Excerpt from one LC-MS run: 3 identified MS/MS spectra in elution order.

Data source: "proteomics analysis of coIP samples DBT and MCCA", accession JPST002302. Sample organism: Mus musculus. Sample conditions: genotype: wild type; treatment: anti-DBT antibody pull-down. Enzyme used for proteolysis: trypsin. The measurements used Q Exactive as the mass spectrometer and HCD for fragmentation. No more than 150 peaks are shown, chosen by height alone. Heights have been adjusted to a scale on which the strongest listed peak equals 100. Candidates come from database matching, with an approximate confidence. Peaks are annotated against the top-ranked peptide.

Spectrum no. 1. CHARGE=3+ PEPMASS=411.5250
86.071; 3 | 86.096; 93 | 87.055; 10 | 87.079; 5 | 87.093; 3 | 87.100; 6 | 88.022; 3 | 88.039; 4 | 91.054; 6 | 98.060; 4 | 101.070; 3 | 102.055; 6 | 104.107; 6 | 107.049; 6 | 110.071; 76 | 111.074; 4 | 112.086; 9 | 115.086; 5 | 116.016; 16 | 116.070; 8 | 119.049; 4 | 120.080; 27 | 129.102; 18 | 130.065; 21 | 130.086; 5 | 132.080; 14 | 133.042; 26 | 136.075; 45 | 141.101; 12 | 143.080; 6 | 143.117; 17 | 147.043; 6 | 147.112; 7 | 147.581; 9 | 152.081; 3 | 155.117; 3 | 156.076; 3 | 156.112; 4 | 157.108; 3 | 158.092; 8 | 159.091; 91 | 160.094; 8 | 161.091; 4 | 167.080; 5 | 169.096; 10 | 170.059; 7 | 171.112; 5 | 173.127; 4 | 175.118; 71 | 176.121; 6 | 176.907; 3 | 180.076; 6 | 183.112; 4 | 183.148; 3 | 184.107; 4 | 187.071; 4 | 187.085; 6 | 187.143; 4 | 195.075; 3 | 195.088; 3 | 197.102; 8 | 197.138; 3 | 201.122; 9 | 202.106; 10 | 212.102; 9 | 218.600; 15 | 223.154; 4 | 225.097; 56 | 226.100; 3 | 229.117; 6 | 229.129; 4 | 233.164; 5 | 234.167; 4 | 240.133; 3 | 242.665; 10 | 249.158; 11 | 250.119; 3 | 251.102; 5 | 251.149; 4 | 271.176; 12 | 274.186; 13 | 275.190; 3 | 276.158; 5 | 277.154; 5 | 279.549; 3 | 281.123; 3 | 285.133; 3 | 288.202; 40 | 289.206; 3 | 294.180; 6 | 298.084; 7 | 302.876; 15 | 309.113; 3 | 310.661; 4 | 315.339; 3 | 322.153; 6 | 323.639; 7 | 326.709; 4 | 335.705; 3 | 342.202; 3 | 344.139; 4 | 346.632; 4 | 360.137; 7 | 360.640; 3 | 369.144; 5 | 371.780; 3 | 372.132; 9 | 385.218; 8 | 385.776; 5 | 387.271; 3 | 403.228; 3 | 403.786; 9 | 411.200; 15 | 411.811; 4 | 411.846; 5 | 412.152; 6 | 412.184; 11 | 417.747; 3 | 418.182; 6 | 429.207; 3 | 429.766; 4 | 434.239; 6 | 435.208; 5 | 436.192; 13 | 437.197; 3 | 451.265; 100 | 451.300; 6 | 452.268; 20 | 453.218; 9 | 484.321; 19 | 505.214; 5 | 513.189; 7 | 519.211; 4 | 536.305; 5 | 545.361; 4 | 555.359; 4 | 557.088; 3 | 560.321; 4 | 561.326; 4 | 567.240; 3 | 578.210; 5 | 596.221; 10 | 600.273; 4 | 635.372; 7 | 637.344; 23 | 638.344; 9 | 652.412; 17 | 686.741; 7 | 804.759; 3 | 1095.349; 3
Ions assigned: immonium L/I (86.096), immonium N (87.055), immonium H (110.071), immonium H 13C (111.074), immonium R-NH3 (112.086), immonium C(cam) (133.042), immonium Y (136.075), y1-H2O (157.108), y1-NH3 (158.092), immonium W (159.091), immonium W 13C (160.094), y1 (175.118), y1 13C (176.121), internal PN-CO (184.107), a2 (197.102), internal PN (212.102), b4²⁺ (218.600), b2 (225.097), b2 13C (226.100), internal YL-CO (249.158), y2-NH3 (271.176), internal YL (277.154), y2 (288.202), y2 13C (289.206), y4-NH3²⁺ (310.661), b3 (322.153), internal PNC[+57.0215] (372.132), b4-H2O (418.182), y3-NH3 (434.239), b4 (436.192), b4 13C (437.197), y3 (451.265), y3 13C (452.268), b5-H2O (578.210), b5 (596.221), y4 (637.344), y4 13C (638.344)
Peptide: HSPNC[+57.0215]WYLR [0.99]

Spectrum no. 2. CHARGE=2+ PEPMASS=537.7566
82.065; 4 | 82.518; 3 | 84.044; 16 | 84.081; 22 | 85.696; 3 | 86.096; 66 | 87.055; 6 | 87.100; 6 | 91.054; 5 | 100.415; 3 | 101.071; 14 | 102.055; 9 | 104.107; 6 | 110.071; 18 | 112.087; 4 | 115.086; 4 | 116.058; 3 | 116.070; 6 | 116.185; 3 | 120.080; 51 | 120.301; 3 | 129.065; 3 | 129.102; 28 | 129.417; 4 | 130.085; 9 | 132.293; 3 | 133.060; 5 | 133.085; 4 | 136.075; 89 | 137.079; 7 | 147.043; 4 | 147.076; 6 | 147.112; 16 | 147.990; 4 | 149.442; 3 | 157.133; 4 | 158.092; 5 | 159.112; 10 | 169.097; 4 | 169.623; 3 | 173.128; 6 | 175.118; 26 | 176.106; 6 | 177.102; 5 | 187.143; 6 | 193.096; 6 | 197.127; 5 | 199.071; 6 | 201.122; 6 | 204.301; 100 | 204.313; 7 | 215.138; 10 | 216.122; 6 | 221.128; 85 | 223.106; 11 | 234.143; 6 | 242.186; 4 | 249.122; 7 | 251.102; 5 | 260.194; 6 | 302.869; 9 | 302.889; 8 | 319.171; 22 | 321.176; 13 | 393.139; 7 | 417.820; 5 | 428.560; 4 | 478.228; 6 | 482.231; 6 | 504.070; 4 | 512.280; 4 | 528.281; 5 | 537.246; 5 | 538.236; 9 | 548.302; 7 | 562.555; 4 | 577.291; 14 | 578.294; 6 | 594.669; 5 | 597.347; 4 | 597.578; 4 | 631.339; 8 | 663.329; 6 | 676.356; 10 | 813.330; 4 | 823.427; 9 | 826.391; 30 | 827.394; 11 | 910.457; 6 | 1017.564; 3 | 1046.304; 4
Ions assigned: immonium K-NH3 (84.081), immonium L/I (86.096), immonium N (87.055), immonium L/I 13C (87.100), immonium F (120.080), y1-H2O (129.102), y1-NH3 (130.085), immonium Y (136.075), immonium Y 13C (137.079), y1 (147.112), a2 (221.128), y2 (234.143), b2 (249.122), y3 (321.176), internal YDN (393.139), y8-H2O²⁺ (478.228), y5 (548.302), y6 (663.329), y7 (826.391), y7 13C (827.394)
Peptide: TFYDNLSSK [0.99]

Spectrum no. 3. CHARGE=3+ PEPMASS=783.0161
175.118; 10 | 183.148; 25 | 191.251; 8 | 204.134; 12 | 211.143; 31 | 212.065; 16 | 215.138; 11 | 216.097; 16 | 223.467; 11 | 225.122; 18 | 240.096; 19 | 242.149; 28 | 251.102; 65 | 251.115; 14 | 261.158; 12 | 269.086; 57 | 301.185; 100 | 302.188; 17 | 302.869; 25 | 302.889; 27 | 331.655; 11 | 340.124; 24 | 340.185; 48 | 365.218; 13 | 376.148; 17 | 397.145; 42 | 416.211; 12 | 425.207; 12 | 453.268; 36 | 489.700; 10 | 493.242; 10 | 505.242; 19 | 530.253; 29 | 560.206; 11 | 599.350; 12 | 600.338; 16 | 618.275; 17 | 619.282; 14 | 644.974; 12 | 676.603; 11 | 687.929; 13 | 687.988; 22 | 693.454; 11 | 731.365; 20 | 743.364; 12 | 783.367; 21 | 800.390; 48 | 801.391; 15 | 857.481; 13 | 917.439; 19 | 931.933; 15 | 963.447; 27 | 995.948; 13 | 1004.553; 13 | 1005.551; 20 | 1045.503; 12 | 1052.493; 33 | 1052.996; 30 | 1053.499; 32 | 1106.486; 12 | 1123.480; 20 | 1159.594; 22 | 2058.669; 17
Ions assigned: y2 (204.134), a2 (251.102), y3 (301.185), y3 13C (302.188), internal PLE (340.185), b3 (376.148), y4 (416.211), internal PLEL (453.268), y5 (530.253), internal PLELF (600.338), b5 (618.275), b5 13C (619.282), b6 (731.365), y7 (743.364), y8 (800.390), y8 13C (801.391), y9 (963.447), y10 (1123.480)
Peptide: DYPLELFMSQC[+57.0215]YGNVNDPGK [0.99]